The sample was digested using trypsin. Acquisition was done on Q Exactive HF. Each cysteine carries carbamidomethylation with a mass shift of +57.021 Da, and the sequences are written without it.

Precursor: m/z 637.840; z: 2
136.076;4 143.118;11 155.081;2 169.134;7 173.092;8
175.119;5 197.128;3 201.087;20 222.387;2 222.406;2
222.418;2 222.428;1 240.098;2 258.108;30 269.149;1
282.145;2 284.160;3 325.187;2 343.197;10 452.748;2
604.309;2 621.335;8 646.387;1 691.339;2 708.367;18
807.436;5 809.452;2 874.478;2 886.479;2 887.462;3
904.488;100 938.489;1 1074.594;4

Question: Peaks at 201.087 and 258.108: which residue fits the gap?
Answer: That is a gap of 57.021, so it matches glycine (G) (residue mass 57.021).

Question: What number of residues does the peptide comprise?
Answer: Length: 12 residues.

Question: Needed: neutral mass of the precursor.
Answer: 1273.665 Da, which is the difference m/z − 1.00728 multiplied by 2.

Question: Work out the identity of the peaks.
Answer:
mz,ion
136.076,Y immonium
169.134,int PV-CO
173.092,a2
175.119,y1
197.128,int PV
201.087,b2
240.098,b3-H2O
258.108,b3
284.160,int PVS
452.748,y8²⁺
604.309,y5-NH3
621.335,y5
691.339,y6-NH3
708.367,y6
807.436,y7
886.479,y8-H2O
887.462,y8-NH3
904.488,y8
1074.594,y10

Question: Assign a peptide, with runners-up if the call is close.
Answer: AEGIPVSPYSVR
Certainty: 99%